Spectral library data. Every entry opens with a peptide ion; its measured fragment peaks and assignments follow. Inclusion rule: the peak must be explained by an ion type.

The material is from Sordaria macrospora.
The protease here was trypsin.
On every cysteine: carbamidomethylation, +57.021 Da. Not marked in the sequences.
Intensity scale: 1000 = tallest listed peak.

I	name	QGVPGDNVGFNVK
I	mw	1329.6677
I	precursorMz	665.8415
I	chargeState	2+
101.071   25 (a1)
120.081   18 (F immonium)
129.102   47 (y1-H2O)
130.086   31 (y1-NH3)
147.113   64 (y1)
155.082   23 (internal PG)
158.092   32 (a2)
168.077   137 (b2-H2O)
169.061   50 (b2-NH3)
169.133   14 (internal VP-CO)
186.087   328 (b2)
197.129   22 (internal VP)
246.183   31 (y2)
257.160   52 (a3)
267.145   125 (b3-H2O)
268.129   312 (b3-NH3)
270.108   47 (internal PGD)
285.156   547 (b3)
319.140   17 (internal GFN)
343.197   13 (y3-NH3)
360.225   37 (y3)
384.150   48 (internal PGDN)
418.208   16 (internal NVGF)
483.221   75 (internal PGDNV)
507.294   38 (y4)
514.762   11 (y10-H2O++)
515.250   17 (y10-NH3++)
523.767   411 (y10++)
564.315   176 (y5)
573.300   23 (y11++)
663.385   57 (y6)
777.424   83 (y7)
892.454   61 (y8)
932.459   12 (y9-NH3)
949.478   157 (y9)
953.445   12 (b10-H2O)
1028.516   44 (y10-H2O)
1029.498   55 (y10-NH3)
1046.530   1000 (y10)
1067.482   33 (b11-H2O)
1145.585   21 (y11)
$$$$
Probability: 99%

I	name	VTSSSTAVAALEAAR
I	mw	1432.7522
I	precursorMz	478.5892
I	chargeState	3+
102.055   31 (E immonium)
115.086   69 (internal AA-CO)
143.081   55 (internal AA)
143.118   45 (internal AV-CO)
157.133   83 (internal AL-CO)
158.091   47 (y1-NH3)
171.112   44 (internal AV)
173.128   213 (a2)
175.118   198 (y1)
183.112   41 (b2-H2O)
185.128   59 (internal AL)
201.123   176 (b2)
215.138   47 (internal LE-CO)
229.129   52 (y2-NH3)
243.133   57 (internal LE)
246.156   82 (y2)
270.144   25 (b3-H2O)
280.162   73 (y5++)
300.165   33 (y3-NH3)
314.170   62 (internal ALE)
317.192   392 (y3)
359.191   26 (internal STAV)
385.205   26 (internal AALE)
428.225   84 (y4-H2O)
446.234   816 (y4)
545.254   45 (b6-H2O)
559.318   789 (y5)
616.291   183 (b7-H2O)
630.355   802 (y6)
634.305   151 (b7)
701.392   1000 (y7)
715.358   57 (b8-H2O)
733.369   60 (b8)
800.460   232 (y8)
804.402   30 (b9)
$$$$
Probability: 90%

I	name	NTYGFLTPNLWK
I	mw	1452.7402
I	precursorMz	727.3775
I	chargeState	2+
120.081   218 (F immonium)
129.102   29 (y1-H2O)
136.076   661 (Y immonium)
147.113   75 (y1)
159.092   51 (W immonium)
188.103   394 (a2)
198.087   202 (b2-H2O)
205.097   21 (internal GF)
212.103   117 (internal PN)
216.097   429 (b2)
221.091   55 (internal YG)
237.123   112 (internal TY-CO)
247.107   24 (internal TY-H2O)
265.118   29 (internal TY)
325.187   217 (internal PNL)
333.192   199 (y2)
361.151   192 (b3-H2O)
368.159   88 (internal YGF)
379.162   84 (b3)
418.172   23 (b4-H2O)
419.157   60 (b4-NH3)
419.228   30 (internal GFLT)
426.233   62 (internal LTPN)
436.180   99 (b4)
446.274   82 (y3)
511.265   75 (internal PNLW)
560.316   25 (y4)
565.238   21 (b5-H2O)
566.220   30 (b5-NH3)
640.346   57 (y5-NH3)
657.371   1000 (y5)
740.412   34 (y6-H2O)
758.421   517 (y6)
871.501   362 (y7)
1018.570   220 (y8)
1057.580   44 (y9-H2O)
1075.585   788 (y9)
1238.656   368 (y10)
$$$$
Probability: 99%